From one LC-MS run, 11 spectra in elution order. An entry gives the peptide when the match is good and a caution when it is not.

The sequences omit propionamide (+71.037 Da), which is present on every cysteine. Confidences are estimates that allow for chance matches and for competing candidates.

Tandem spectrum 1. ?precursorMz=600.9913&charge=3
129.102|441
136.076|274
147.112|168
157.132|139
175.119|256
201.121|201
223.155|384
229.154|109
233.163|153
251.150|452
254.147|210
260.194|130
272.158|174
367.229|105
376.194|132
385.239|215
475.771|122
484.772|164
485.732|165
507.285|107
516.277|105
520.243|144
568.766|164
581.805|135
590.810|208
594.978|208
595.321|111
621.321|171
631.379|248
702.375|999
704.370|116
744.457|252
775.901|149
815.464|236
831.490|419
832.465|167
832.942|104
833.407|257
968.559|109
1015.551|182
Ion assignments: 175.119 y1, 631.379 y5, 744.457 y6, 831.490 y7, 968.559 y8, 484.772 y8^2, 590.810 y10^2, 704.370 y12^2, 775.901 y13^2, 832.465 y14^2, 251.150 b2, 507.285 b4, 254.147 b4^2, 621.321 b5, 833.407 b7, 485.732 b8^2, 475.771 y8-H2O^2, 581.805 y10-H2O^2, 376.194 b3-H2O, 520.243 b9-H2O^2, 223.155 a2, 594.978 precursor-H2O^3, 595.321 precursor-NH3^3, 201.121 SI internal
Proposed peptides:
1. HLE(+14.02)INPDHSIIETLR [strong, 90%]

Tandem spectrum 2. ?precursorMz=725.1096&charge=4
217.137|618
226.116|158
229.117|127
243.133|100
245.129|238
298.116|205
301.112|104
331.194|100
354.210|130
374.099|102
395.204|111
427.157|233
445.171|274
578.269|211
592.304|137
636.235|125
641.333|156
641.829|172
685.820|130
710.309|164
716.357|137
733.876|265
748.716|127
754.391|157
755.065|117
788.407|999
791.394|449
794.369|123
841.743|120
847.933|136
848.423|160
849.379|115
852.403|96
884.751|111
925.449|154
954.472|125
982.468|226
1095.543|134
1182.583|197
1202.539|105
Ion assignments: 578.269 y6, 788.407 y8, 925.449 y9, 982.468 y10, 1095.543 y11, 1182.583 y12, 641.333 y13^2, 733.876 y16^2, 791.394 y17^2, 847.933 y18^2, 954.472 y20^2, 754.391 y23^3, 841.743 y25^3, 884.751 y26^3, 245.129 b2, 636.235 b5, 1202.539 b10, 849.379 b16-NH3^2, 217.137 a2, 226.116 PQ internal, 229.117 IN(+0.98) internal, 243.133 LE internal, 301.112 N(+0.98)GGA internal, 354.210 PQK internal, 641.829 y13^2 M+1
Proposed peptides:
1. MLEM(+15.99)DPQKVNIN(+0.98)GGAVSLGHPIGMSGAR isolated at M+1 [strong, 90%]

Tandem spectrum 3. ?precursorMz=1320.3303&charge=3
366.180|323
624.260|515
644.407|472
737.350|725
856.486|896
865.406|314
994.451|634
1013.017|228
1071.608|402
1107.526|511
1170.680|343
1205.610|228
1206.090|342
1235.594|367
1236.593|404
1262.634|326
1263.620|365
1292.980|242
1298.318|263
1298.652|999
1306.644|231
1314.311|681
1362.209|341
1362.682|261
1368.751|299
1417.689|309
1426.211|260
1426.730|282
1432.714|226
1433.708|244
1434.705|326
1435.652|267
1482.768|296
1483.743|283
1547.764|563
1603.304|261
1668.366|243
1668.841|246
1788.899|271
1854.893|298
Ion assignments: 644.407 y6, 856.486 y8, 1071.608 y10, 1170.680 y11, 1547.764 y14, 1788.899 y16, 1013.017 y18^2, 1205.610 y21^2, 1362.209 y24^2, 1426.211 y25^2, 1482.768 y26^2, 366.180 b3, 624.260 b5, 737.350 b6, 865.406 b7, 994.451 b8, 1107.526 b9, 1235.594 b10, 1306.644 b11, 1435.652 b12, 1206.090 b20^2, 1263.620 b21^2, 1368.751 y13-CH4SO, 1417.689 y25-NH3^2, 1298.652 precursor-CH4SO^3, 1314.311 precursor-NH3^3, 1236.593 b10 M+1
Proposed peptides:
1. LHDEEIQELQAQ(+0.98)IQEQHVQIDM(+15.99)DVSKPDLTAALR isolated at M+1 [weak, 45%]
2. LHDEEIQELQAQIQEQ(+0.98)HVQIDM(+15.99)DVSKPDLTAALR isolated at M+1 [very weak, 25%]
3. LHDEEIQELQAQIQ(+0.98)EQHVQIDM(+15.99)DVSKPDLTAALR isolated at M+1 [very weak, 20%]

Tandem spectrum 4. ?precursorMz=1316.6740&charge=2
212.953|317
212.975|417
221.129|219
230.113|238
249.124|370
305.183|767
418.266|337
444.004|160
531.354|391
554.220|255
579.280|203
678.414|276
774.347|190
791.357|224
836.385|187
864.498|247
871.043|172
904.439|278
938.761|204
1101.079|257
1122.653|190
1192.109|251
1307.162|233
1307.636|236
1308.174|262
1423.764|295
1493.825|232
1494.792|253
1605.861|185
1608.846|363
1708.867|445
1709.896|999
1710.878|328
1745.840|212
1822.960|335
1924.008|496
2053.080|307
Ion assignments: 305.183 y3, 418.266 y4, 531.354 y5, 678.414 y6, 864.498 y7, 1493.825 y13, 1608.846 y14, 1709.896 y15, 1822.960 y16, 1924.008 y17, 2053.080 y18, 1192.109 y21^2, 249.124 b2, 579.280 b5, 791.357 b7-H2O, 904.439 b8-H2O, 221.129 a2, 1307.162 precursor-H2O^2, 1307.636 precursor-NH3^2, 230.113 TQ internal
Proposed peptides:
1. TFTTQETITN(+0.98)AETAKEWFLLSAK isolated at M+1 [strong, 90%]

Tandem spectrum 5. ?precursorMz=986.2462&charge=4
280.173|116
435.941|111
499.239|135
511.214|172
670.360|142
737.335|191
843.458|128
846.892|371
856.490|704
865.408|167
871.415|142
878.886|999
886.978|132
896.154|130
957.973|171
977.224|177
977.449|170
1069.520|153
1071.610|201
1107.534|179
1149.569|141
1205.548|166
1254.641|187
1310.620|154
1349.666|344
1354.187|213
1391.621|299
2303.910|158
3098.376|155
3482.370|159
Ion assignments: 856.490 y8, 1071.610 y10, 886.978 y16^2, 670.360 y18^3, 1254.641 y22^2, 1354.187 y24^2, 957.973 y33^4, 737.335 b6, 865.408 b7, 1107.534 b9, 1149.569 b19^2
Proposed peptides:
1. LHDEEIQELQAQIQ(+0.98)EQHVQIDMDVSKPDLTAALR [very weak, 30%]
2. LHDEEIQELQAQIQEQ(+0.98)HVQIDMDVSKPDLTAALR [very weak, 30%]
3. LHDEEIQELQAQIQEQHVQ(+0.98)IDMDVSKPDLTAALR [very weak, 10%]

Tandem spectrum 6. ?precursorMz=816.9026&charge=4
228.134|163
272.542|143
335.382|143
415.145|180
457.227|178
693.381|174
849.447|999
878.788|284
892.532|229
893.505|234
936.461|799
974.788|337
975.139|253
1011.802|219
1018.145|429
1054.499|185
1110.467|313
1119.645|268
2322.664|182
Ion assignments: 892.532 y7, 1119.645 y9, 693.381 y11^2, 849.447 y14^2, 936.461 y24^3, 974.788 y25^3, 457.227 b4, 228.134 NL internal, 415.145 DPSD internal
Proposed peptides:
1. VLEDPSDDTKGFFDPNTHENLTYVQLLR isolated at M+1 [weak, 60%]

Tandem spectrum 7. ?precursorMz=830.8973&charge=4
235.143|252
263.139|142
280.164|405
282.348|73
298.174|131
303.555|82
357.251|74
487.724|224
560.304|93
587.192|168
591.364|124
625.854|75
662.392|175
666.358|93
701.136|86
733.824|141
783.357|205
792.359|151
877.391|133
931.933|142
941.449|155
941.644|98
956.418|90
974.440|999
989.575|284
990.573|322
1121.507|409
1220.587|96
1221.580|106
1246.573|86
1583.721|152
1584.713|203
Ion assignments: 560.304 y5, 877.391 y8, 974.440 y9, 487.724 y9^2, 1121.507 y10, 1220.587 y11, 263.139 b2, 1583.721 b16, 792.359 b16^2, 1221.580 b24^2, 956.418 y9-H2O, 733.824 b15-H2O^2, 783.357 b16-H2O^2, 931.933 b19-H2O^2, 235.143 a2, 280.164 TVP-H2O internal, 298.174 TVP internal, 587.192 PSDDGD internal, 1584.713 b16 M+1
Proposed peptides:
1. YVGGSNDKGLGM(+15.99)GMTVPISFAVFPSDDGDLQK isolated at M+2 [very weak, 30%]
2. YVGGSNDKGLGMGM(+15.99)TVPISFAVFPSDDGDLQK isolated at M+2 [very weak, 30%]

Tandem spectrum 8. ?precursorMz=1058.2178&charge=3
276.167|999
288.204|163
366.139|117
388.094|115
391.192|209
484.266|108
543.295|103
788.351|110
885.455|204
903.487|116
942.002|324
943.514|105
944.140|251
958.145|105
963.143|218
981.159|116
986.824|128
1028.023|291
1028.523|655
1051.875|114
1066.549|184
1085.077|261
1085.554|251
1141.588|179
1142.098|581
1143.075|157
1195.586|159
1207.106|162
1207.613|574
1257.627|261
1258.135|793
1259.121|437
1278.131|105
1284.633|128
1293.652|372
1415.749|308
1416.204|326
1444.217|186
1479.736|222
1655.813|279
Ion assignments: 276.167 y2, 391.192 y3, 788.351 y8, 885.455 y17^2, 942.002 y18^2, 1028.023 y20^2, 1141.588 y22^2, 1207.106 y23^2, 1257.627 y24^2, 1284.633 y25-NH3^2, 1028.523 y20^2 M+1, 1142.098 y22^2 M+1, 1207.613 y23^2 M+1, 1258.135 y24^2 M+1
Proposed peptides:
1. VLAGPFATMNLGDLGAEVIKVERPGAGDDTR isolated at M+3 [moderate, 75%]
2. VLAGPFATMN(+0.98)LGDLGAEVIKVERPGAGDDTR isolated at M+2 [very weak, 15%]

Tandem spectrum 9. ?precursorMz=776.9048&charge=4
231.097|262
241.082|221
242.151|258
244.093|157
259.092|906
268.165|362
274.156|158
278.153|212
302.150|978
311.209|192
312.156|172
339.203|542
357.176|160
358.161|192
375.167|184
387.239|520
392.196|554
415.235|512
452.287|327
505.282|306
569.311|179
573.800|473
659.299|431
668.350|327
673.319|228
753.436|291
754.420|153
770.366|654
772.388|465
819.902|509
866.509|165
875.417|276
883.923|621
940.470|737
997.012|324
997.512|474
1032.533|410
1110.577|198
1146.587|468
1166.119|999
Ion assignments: 278.153 y2, 392.196 y3, 505.282 y4, 668.350 y5, 770.366 y13^2, 819.902 y14^2, 883.923 y15^2, 940.470 y16^2, 997.012 y17^2, 1032.533 y18^2, 1166.119 y21^2, 259.092 b2, 358.161 b3, 659.299 b6, 772.388 b7, 1110.577 b11, 375.167 y3-NH3, 875.417 y15-NH3^2, 241.082 b2-H2O, 231.097 a2, 242.151 LQ internal, 268.165 IPG internal, 302.150 PGF internal, 339.203 PGLA internal, 415.235 PGFI internal, 452.287 PGLAI internal, 569.311 PGFIPG internal, 997.512 y17^2 M+1
Proposed peptides:
1. EEVPGFIPGLAILQVGNRDDSNLYINMK isolated at M+2 [very strong, 99%]

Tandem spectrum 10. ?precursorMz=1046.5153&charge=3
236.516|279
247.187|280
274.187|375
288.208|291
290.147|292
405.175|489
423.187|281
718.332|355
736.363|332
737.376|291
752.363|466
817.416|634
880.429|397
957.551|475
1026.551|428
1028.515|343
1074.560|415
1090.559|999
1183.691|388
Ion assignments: 274.187 y2, 752.363 y6, 880.429 y7, 1090.559 y9, 290.147 b3, 405.175 b4, 718.332 b7, 817.416 b8
Proposed peptides:
1. AFADALEVIPMALAENSGMNPIQTM(+15.99)TEVR isolated at M+2 [strong, 85%]

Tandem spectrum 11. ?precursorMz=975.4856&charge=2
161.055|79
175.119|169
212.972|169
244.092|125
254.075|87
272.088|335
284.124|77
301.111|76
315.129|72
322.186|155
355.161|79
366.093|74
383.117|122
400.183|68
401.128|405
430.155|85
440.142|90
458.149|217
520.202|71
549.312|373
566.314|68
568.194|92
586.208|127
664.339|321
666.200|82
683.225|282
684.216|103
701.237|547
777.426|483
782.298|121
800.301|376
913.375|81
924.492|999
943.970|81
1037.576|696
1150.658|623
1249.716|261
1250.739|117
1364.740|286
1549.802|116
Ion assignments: 175.119 y1, 322.186 y2, 549.312 y4, 664.339 y5, 777.426 y6, 924.492 y7, 1037.576 y8, 1150.658 y9, 1249.716 y10, 1364.740 y11, 272.088 b2, 401.128 b3, 458.149 b4, 586.208 b5, 701.237 b6, 800.301 b7, 913.375 b8, 254.075 b2-H2O, 383.117 b3-H2O, 440.142 b4-H2O, 568.194 b5-H2O, 683.225 b6-H2O, 684.216 b6-NH3, 782.298 b7-H2O, 244.092 a2, 430.155 a4, 301.111 GQD internal, 315.129 QEG internal, 400.183 GQDV internal
Proposed peptides:
1. (+27.99)-DQEGQDVLLFIDNIFR [moderate, 75%]

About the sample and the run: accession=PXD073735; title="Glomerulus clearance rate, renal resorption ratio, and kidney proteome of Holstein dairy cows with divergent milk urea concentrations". Material from Bos taurus was analysed. Experimental condition: strain: German Holstein; material: kidney cortex and medulla; medium: total mixed ration, 15% crude protein. The sample was digested using trypsin. Acquisition instrument: Q Exactive HF.